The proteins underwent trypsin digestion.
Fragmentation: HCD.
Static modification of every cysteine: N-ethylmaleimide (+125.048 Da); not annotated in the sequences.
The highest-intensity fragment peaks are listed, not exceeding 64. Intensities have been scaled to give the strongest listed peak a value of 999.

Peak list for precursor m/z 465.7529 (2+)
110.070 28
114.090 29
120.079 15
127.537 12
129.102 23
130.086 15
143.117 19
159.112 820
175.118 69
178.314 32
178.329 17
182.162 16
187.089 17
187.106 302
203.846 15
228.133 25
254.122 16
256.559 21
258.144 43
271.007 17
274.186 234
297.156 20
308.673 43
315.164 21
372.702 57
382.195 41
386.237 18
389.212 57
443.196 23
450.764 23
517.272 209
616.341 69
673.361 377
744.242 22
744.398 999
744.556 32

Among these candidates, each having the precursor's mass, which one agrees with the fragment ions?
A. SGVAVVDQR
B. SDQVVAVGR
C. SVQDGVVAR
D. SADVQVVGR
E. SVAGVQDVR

SVAGVQDVR, choice E. Count the b and y ions that match: 5 for A, 1 for B, 7 for C, 1 for D and 12 for E.

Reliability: high, 99%
Peak labels:
- 175.118: y1
- 274.186: y2
- 389.212: y3
- 517.272: y4
- 616.341: y5
- 308.673: y5++
- 673.361: y6
- 744.398: y7
- 372.702: y7++
- 187.106: b2
- 258.144: b3
- 315.164: b4
- 297.156: b4-H2O
- 159.112: a2
- 228.133: int(VQ)